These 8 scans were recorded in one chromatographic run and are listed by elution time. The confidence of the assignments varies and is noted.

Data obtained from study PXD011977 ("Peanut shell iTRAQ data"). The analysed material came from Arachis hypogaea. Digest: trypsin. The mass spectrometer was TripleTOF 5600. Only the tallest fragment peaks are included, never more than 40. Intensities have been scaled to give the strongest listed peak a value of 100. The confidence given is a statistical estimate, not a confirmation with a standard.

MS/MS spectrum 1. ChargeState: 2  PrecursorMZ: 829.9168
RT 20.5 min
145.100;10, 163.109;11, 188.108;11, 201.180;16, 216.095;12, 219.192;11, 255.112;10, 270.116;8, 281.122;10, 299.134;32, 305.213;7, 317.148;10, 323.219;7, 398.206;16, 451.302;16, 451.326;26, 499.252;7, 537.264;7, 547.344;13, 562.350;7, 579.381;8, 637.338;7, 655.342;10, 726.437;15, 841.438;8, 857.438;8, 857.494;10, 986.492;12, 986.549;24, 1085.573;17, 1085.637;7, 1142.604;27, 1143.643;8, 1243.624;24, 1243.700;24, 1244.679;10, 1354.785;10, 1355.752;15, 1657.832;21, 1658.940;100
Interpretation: NTTVTGVEMFQK[+304.2054] - 0.99
Molecular formula: C65[13C]7H119N18[15N]O23S
Protein match: Elongation factor Tu (Ahy_B03g068713, A0A445AB33)
Location: 343-354
Fragment assignments: [(299.134, "b3-H2O"), (1142.604, "y7"), (451.326, "y1"), (986.549, "y5"), (398.206, "b4-H2O"), (726.437, "y3"), (216.095, "b2"), (317.148, "b3"), (655.342, "b7-H2O"), (857.494, "y4"), (579.381, "y2"), (562.350, "y2-NH3"), (305.213, "tag ion"), (499.252, "b5-H2O")]

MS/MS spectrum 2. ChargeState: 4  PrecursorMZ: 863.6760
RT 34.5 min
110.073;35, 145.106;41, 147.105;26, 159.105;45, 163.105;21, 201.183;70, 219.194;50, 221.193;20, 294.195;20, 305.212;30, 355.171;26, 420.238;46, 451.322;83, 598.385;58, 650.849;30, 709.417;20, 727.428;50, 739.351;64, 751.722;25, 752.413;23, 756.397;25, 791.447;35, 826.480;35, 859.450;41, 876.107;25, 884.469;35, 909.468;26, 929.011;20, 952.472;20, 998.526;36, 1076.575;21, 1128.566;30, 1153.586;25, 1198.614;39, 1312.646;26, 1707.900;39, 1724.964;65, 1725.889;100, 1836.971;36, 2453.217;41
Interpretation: [+304.2054]-DFGDEK[+304.2054]PLAWSHFNAEGDVEFK[+304.2054] at M+1 - 0.80 or [+304.2054]-DFGDEK[+304.2054]PLAWSHFN[+0.9840]AEGDVEFK[+304.2054] - 0.20
Deamidation and a 13C precursor both add about 1 Da.
Fragment assignments (top candidate): [(1725.889, "p(2+)"), (451.322, "y1"), (739.351, "b4"), (598.385, "y2"), (727.428, "y3"), (420.238, "b1"), (2453.217, "b16"), (1198.614, "y8"), (998.526, "y6"), (1836.971, "b11-H2O"), (110.073, "H immonium"), (826.480, "y4"), (791.447, "b9(2+)"), (884.469, "b10(2+)"), (650.849, "b6(2+)"), (305.212, "tag ion"), (1312.646, "y9"), (751.722, "b14(3+)"), (1153.586, "b15-H2O(2+)"), (709.417, "y3-H2O")]

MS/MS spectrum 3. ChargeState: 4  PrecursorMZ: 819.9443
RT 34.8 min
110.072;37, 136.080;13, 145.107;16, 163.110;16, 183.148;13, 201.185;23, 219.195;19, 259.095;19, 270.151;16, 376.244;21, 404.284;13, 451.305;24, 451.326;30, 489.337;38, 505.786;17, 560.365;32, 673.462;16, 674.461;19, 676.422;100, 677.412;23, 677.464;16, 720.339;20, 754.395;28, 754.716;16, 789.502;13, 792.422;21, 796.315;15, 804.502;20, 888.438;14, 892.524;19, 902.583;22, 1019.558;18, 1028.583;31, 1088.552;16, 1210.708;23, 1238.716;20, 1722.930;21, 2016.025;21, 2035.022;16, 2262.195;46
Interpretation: [+304.2054]-AIAIMSHPIPNTGDSHSVQIILPQK[+304.2054] at M+1 - 0.90 or [+304.2054]-AIAIMSHPIPN[+0.9840]TGDSHSVQIILPQK[+304.2054] - 0.05
Deamidation and a 13C precursor both add about 1 Da.
Molecular formula: C132[13C]14H243N39[15N]2O41S
Fragment assignments (top candidate): [(676.422, "y3"), (489.337, "b2"), (110.072, "H immonium"), (560.365, "b3"), (1028.583, "b7"), (451.326, "y1"), (754.395, "b19(3+)"), (902.583, "y5"), (376.244, "b1"), (2016.025, "b17-H2O"), (1722.930, "b14"), (804.502, "b5"), (1238.716, "b9"), (674.461, "b4+i"), (1019.558, "y16(2+)"), (505.786, "b7-H2O(2+)"), (673.462, "b4"), (789.502, "y4")]

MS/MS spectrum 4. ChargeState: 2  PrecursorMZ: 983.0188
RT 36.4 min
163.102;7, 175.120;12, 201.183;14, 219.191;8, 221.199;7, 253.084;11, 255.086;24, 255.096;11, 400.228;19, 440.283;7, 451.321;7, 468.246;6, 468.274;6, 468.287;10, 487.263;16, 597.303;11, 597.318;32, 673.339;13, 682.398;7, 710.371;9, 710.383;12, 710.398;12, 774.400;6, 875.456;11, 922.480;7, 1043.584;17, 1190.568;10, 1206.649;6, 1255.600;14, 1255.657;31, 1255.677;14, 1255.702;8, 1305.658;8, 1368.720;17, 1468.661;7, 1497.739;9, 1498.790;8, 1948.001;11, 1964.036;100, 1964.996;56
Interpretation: [+304.2054]-YELPDGQVITIGAER - 0.85 or something else - 0.15
Molecular formula: C80[13C]7H141N22[15N]O28
Fragment assignments: [(597.318, "b2"), (1255.657, "y12"), (1043.584, "y10"), (175.120, "y1"), (710.398, "b3"), (922.480, "b5"), (440.283, "a1"), (682.398, "a3"), (468.274, "b1"), (1206.649, "b8")]

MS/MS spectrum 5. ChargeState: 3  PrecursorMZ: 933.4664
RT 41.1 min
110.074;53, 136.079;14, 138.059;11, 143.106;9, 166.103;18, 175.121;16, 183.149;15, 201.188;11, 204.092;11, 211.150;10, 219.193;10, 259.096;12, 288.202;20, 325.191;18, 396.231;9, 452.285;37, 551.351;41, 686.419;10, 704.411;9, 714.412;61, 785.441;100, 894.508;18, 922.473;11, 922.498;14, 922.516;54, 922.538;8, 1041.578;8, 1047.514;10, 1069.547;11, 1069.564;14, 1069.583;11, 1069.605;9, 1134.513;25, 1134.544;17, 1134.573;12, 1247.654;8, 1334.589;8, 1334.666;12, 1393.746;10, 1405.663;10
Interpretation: [+304.2054]-FVYAHFPINASISNNN[+0.9840]SSIEIR - 0.30 or [+304.2054]-FVYAHFPINASISNN[+0.9840]NSSIEIR - 0.30 or [+304.2054]-FVYAHFPINASISN[+0.9840]NNSSIEIR - 0.25
Positional isomers that this scan does not fully resolve.
Fragment assignments (top candidate): [(785.441, "b4"), (714.412, "b3"), (922.516, "b5"), (551.351, "b2"), (452.285, "b1"), (288.202, "y2"), (325.191, "internal PIN"), (1134.544, "y10"), (175.121, "y1"), (1334.666, "y12"), (1069.583, "b6"), (686.419, "a3"), (1393.746, "b9"), (1047.514, "y9")]

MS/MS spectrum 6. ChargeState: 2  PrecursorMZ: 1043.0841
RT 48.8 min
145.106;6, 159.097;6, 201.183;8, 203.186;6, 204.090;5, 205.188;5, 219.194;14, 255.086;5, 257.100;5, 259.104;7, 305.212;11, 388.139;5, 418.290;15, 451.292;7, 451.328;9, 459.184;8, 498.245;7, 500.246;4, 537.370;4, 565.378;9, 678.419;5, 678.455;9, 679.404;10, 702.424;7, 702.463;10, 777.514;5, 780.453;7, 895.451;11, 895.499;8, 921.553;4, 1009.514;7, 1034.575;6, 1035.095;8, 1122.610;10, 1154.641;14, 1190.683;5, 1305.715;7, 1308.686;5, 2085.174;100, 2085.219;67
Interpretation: [+304.2054]-IFNTNN[+0.9840]LWVNLK[+304.2054] - 0.55 or [+304.2054]-IFNTN[+0.9840]NLWVNLK[+304.2054] - 0.40
Positional isomers that this scan does not fully resolve.
Fragment assignments (top candidate): [(418.290, "b1"), (305.212, "tag ion"), (1122.610, "b7"), (679.404, "b3"), (678.455, "y3"), (780.453, "b4"), (1009.514, "b6"), (1034.575, "p-NH3(2+)"), (1308.686, "b8"), (777.514, "y4"), (537.370, "a2")]

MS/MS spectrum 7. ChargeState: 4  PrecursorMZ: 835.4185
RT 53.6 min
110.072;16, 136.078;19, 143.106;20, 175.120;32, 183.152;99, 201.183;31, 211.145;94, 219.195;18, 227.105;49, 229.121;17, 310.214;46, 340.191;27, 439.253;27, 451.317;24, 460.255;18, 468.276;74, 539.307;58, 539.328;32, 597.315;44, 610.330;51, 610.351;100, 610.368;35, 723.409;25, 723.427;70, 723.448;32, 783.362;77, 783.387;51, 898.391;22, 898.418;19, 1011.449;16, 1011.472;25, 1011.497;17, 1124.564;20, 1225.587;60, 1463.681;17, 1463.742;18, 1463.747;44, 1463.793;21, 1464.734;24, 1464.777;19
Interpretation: [+304.2054]-YAAISQDN[+0.9840]GLVPIVEPEILLDGEHGIDR - 0.80 or something else - 0.20
Fragment assignments: [(610.351, "b3"), (211.145, "internal PI"), (468.276, "b1"), (723.427, "b4"), (1225.587, "b9"), (539.307, "b2"), (783.387, "y7"), (610.330, "y11-H2O(2+)"), (310.214, "internal LVP"), (597.315, "y5"), (1463.747, "y13"), (175.120, "y1"), (439.253, "internal PIVE"), (898.391, "y8"), (1124.564, "y10"), (136.078, "Y immonium"), (460.255, "y4"), (1011.497, "y9"), (110.072, "H immonium")]

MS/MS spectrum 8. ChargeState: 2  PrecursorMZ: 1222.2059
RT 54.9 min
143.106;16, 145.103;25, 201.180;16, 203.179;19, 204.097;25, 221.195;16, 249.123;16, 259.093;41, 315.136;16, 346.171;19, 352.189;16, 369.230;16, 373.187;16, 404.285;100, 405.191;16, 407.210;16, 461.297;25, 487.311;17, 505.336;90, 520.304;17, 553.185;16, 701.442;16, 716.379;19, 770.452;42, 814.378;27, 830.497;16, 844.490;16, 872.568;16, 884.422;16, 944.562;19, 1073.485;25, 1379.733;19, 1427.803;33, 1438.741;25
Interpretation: [+304.2054]-VTPVTVNELAGLNTLGISLAR at M+1 - 0.60 or [+304.2054]-VTPVTVN[+0.9840]ELAGLNTLGISLAR - 0.10 or something else - 0.30
Deamidation and a 13C precursor both add about 1 Da.
Fragment assignments (top candidate): [(404.285, "b1"), (505.336, "b2"), (1427.803, "y14"), (944.562, "y9"), (487.311, "b2-H2O"), (701.442, "b4"), (830.497, "y8")]